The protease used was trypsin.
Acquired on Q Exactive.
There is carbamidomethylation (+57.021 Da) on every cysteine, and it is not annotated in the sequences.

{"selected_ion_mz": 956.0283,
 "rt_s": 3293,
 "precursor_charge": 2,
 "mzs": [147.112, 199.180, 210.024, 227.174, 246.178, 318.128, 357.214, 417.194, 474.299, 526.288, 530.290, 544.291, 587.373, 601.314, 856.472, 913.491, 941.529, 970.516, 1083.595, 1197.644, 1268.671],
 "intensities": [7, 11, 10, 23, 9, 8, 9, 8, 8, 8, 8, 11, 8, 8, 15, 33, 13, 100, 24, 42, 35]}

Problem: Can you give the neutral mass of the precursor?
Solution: Evaluating 2 × (m/z − 1.00728) gives 1910.042 Da.

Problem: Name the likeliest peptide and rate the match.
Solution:
1. ILTTDVANLGGPGDIVEVK [0.99]

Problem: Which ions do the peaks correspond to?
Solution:
147.112,y1
199.180,a2
227.174,b2
246.178,y2
318.128,internal-TTD
357.214,y3-H2O
417.194,internal-TTDV
474.299,y4
526.288,b5-H2O
544.291,b5
587.373,y5
856.472,y8
913.491,y9
941.529,b9
970.516,y10
1083.595,y11
1197.644,y12
1268.671,y13